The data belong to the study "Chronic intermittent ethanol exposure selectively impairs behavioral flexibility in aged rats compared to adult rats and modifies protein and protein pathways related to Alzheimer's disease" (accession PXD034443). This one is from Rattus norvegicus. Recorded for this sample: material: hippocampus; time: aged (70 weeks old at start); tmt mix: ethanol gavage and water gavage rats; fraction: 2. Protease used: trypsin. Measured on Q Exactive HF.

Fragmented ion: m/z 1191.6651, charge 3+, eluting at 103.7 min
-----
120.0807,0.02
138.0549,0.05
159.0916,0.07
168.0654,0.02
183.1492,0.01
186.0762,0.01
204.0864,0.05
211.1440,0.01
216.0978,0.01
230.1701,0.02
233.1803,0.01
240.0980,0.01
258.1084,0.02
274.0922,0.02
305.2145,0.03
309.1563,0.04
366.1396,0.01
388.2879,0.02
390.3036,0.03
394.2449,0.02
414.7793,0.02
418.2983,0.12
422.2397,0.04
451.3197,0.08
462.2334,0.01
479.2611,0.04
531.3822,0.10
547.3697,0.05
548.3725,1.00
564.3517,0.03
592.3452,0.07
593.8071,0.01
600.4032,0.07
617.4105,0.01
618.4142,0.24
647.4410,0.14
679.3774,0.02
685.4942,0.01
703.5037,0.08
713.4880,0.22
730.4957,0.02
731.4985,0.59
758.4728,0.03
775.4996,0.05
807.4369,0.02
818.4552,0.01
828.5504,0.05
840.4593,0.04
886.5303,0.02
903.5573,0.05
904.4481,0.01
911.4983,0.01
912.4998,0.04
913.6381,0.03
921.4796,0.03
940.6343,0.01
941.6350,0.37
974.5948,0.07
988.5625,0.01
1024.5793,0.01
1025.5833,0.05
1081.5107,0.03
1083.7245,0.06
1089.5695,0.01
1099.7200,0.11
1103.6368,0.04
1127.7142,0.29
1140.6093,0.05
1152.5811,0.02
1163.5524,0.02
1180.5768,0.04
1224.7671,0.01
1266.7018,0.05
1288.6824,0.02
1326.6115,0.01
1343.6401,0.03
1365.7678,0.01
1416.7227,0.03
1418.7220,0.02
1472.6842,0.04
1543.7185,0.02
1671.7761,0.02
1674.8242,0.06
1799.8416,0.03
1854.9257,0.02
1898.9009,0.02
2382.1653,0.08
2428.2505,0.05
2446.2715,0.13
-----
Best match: [+304.2071]-ILSIPIWPPNLGISQNC[+57.0215]VYEAQQVPK[+304.2071]
ID confidence: 0.99
Close rivals: nothing close
Modified residues: a TMTpro tag on the N-terminus, carbamidomethylation on C17 and a TMTpro tag on K26 | Chemical formula: C152[13C]14H264N36[15N]4O44S | Calculated monoisotopic mass: 3571.9722 Da | Matched intensity: 77% | Bond coverage: 18 of 25 | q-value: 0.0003 | Protein match: Angel homolog 2 (Angel2, F1LT13) | Protein positions: 391-416
Peak annotations: 451.3197 -> y1, 548.3725 -> y2, 647.4410 -> y3, 775.4996 -> y4, 903.5573 -> y5, 974.5948 -> y6, 1103.6368 -> y7, 1266.7018 -> y8, 1365.7678 -> y9, 1854.9257 -> y13, 2446.2715 -> y19, 418.2983 -> b1, 531.3822 -> b2, 618.4142 -> b3, 731.4985 -> b4, 828.5504 -> b5, 941.6350 -> b6, 1127.7142 -> b7, 1224.7671 -> b8, 758.4728 -> y4-NH3, 886.5303 -> y5-NH3, 2428.2505 -> y19-H2O, 600.4032 -> b3-H2O, 713.4880 -> b4-H2O, 390.3036 -> a1, 703.5037 -> a4, 913.6381 -> a6, 1099.7200 -> a7, 183.1492 -> internal IP-CO, 211.1440 -> internal IP, 216.0978 -> internal SQ, 309.1563 -> internal PPN, 422.2397 -> internal PPNL, 479.2611 -> internal PPNLG, 592.3452 -> internal PPNLGI, 159.0916 -> Imm-W, 305.2145 -> tag ion